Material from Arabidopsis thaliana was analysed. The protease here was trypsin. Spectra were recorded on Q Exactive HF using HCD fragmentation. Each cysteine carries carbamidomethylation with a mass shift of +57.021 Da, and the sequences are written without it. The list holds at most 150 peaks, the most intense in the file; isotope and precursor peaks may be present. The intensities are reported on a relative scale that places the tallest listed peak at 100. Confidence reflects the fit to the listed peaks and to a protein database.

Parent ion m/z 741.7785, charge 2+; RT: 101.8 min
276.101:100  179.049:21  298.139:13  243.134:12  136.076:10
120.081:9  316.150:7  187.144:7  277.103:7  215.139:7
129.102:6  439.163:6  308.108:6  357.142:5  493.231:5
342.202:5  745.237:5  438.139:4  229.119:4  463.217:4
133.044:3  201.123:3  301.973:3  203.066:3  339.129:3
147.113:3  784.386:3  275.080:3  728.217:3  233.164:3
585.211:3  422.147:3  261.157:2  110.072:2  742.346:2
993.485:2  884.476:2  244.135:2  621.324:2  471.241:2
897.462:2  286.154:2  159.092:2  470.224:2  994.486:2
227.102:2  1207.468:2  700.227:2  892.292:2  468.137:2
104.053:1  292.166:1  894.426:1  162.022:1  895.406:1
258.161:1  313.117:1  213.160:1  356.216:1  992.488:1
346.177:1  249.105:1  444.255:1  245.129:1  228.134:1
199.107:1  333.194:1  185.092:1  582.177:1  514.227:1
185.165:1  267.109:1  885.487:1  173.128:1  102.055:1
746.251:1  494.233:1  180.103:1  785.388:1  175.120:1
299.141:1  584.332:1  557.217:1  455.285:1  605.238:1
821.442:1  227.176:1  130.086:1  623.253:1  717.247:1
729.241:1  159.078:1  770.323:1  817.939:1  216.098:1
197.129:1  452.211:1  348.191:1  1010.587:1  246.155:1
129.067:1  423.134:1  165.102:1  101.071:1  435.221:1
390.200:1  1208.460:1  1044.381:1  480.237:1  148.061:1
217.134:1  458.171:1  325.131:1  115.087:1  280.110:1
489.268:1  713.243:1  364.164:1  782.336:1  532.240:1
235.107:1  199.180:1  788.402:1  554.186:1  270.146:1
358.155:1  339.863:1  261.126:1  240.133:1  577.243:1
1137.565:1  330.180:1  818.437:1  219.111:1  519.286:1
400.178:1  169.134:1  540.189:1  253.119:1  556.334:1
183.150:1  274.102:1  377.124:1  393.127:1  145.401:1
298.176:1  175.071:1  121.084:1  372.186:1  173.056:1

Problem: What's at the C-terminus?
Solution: C (cysteine).

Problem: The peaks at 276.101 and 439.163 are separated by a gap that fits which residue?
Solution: The spacing comes out at 163.062. That corresponds to tyrosine (Y), residue mass 163.063.

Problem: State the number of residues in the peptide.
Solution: 11 residues in total.

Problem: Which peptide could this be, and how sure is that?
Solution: DSLFCFCNYPC [99%]

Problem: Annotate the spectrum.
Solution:
m/z 276.101: y2
m/z 179.049: y1
m/z 298.139: b3-H2O
m/z 136.076: imm Y
m/z 120.081: imm F
m/z 316.150: b3
m/z 277.103: y2 iso1
m/z 439.163: y3
m/z 308.108: FC internal
m/z 463.217: b4
m/z 133.044: imm C(cam)
m/z 201.123: SL internal
m/z 203.066: b2
m/z 275.080: CN internal
m/z 233.164: LF-CO internal
m/z 585.211: FCNY internal
m/z 422.147: FCN internal
m/z 261.157: LF internal
m/z 1207.468: b9
m/z 468.137: CFC internal
m/z 582.177: CFCN internal
m/z 173.128: SL-CO internal
m/z 299.141: b3-H2O iso1
m/z 605.238: b5-H2O
m/z 623.253: b5
m/z 770.323: b6
m/z 348.191: SLF internal
m/z 435.221: a4
m/z 1044.381: b8
m/z 280.110: FC-CO internal
m/z 713.243: y5
m/z 330.180: SLF-H2O internal
m/z 175.071: a2
m/z 121.084: imm F iso1

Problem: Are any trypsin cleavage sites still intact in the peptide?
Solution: Missed cleavages: none.

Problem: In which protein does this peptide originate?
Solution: Defensin-like protein 153 (LCR31, P82746), residues 71 to 81 (other genes whose proteins hold it: 3).

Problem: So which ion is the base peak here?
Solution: The annotation at m/z 276.101 is y2, which stands for the last 2 residues (PC), charge 1+.